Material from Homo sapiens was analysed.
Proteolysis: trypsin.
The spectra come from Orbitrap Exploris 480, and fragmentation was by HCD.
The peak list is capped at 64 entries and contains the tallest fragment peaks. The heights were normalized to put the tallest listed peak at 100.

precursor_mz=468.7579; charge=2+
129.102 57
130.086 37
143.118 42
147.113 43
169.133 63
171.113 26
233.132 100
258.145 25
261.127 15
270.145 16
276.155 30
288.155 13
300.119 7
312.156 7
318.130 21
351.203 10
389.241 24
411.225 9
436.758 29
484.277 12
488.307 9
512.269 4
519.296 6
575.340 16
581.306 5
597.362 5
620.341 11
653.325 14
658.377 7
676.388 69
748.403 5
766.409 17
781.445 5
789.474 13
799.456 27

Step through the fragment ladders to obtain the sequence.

Neutral mass 935.501 Da (precursor m/z 468.7579, 2+).

We read the y series from the C-terminus, starting from water plus a proton (19.018):
y1 147.113: +128.095 = K
y2 276.155: +129.042 = E
y3 389.241: +113.086 = L/I
y4 488.307: +99.066 = V
y5 575.340: +87.033 = S
y6 676.388: +101.048 = T
y7 789.474: +113.086 = L/I
The last y ion falls 147.03 short of MH+, which corresponds to M(+15.99)

The matching sequence is M[Oxidation]ITSVLEK, which has a calculated mass of 935.500 Da. Note that the steps do not separate L from I.

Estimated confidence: very strong, 99%
Fragment matches:
ion	m/z
y1-H2O	129.10
y1-NH3	130.09
y1	147.11
a2	233.13
y2-H2O	258.15
b2	261.13
TSV-H2O internal	270.15
y2	276.16
TSV internal	288.16
y3	389.24
parent-CH4SO++	436.76
b5-CH4SO	484.28
y4	488.31
y5	575.34
b6-CH4SO	597.36
y6-H2O	658.38
y6	676.39
y7	789.47